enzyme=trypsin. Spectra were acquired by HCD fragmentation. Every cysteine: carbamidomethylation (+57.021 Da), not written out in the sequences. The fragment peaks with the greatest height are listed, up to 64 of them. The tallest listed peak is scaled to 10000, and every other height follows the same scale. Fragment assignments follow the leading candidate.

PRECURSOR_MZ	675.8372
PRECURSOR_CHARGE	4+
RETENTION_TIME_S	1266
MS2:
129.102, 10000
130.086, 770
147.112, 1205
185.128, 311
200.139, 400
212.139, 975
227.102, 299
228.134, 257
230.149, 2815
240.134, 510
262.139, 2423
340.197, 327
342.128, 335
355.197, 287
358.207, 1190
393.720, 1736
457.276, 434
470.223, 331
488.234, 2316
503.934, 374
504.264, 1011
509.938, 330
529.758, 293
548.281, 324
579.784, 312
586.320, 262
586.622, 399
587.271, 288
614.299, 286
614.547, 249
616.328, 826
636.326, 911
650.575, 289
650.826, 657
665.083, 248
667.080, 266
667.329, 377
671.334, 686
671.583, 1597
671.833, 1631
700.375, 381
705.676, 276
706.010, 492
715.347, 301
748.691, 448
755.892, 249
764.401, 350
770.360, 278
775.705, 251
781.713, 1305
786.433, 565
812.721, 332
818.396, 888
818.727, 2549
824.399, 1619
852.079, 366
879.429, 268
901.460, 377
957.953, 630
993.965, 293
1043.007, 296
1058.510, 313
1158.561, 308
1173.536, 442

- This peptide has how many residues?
  It has 23 residues.

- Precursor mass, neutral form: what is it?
  2699.320 Da; that is (m/z − 1.00728) times 4.

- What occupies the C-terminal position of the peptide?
  It is lysine (K).

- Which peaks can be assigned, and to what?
  129.102: y1-H2O | 130.086: y1-NH3 | 147.112: y1 | 200.139: QV-CO internal | 212.139: b2-H2O | 227.102: PE internal | 228.134: QV internal | 230.149: b2 | 262.139: y2 | 340.197: b3-H2O | 342.128: PED internal | 355.197: KPE internal | 358.207: b3 | 393.720: y7²⁺ | 457.276: b4 | 470.223: y4-H2O | 488.234: y4 | 509.938: y13³⁺ | 529.758: b9²⁺ | 548.281: y14³⁺ | 579.784: y10²⁺ | 586.320: b5 | 586.622: y15³⁺ | 587.271: b10²⁺ | 616.328: y5 | 636.326: y11²⁺ | 650.575: y22⁴⁺ | 650.826: y22⁴⁺ M+1 | 671.334: precursor-H2O⁴⁺ | 671.583: precursor-NH3⁴⁺ | 671.833: precursor-NH3⁴⁺ M+1 | 700.375: y12²⁺ | 705.676: y18³⁺ | 706.010: y18³⁺ M+1 | 715.347: b12²⁺ | 748.691: y19³⁺ | 755.892: y13-NH3²⁺ | 764.401: y13²⁺ | 781.713: y20³⁺ | 786.433: y7 | 824.399: y21³⁺ | 852.079: b22³⁺ | 879.429: y15²⁺ | 901.460: y8 | 957.953: b16²⁺ | 993.965: y17²⁺ | 1043.007: b18²⁺ | 1058.510: b9 | 1158.561: y10 | 1173.536: b10

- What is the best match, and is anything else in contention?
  {"TKQVEKNDDDQKIEQDGIKPEDK": 0.99}